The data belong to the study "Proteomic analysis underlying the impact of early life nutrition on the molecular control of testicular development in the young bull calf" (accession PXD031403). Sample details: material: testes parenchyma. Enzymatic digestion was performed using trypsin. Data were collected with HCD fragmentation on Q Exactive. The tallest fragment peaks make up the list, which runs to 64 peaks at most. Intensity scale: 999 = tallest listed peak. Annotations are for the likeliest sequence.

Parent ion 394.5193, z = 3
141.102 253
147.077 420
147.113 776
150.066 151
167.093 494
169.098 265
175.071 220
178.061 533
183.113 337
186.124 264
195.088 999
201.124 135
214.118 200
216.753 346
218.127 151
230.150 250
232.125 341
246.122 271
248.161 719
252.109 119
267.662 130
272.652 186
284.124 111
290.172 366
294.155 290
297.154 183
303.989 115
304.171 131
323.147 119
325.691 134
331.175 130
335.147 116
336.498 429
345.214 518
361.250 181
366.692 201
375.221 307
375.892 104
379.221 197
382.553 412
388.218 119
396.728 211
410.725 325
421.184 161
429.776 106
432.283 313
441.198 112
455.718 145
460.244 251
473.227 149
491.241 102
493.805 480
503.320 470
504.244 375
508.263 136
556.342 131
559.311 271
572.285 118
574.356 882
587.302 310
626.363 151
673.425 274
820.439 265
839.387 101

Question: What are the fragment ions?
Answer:
| m/z | ion |
|---|---|
| 147.11 | y(1) +K |
| 375.22 | y(3) +LD |
| 587.30 | y(5) +PD |
| 294.16 | y(5)(2+) |
| 839.39 | y(7) +DH |
| 455.72 | y(8)(2+) +A |
| 504.24 | y(9)(2+) +P |
| 336.50 | y(9)(3+) |
| 175.07 | b(2) +SS |
| 473.23 | y(4)-17 |
| 147.08 | a(2) |

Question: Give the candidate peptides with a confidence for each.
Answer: SSPADHPDLDK
Estimated probability: 0.99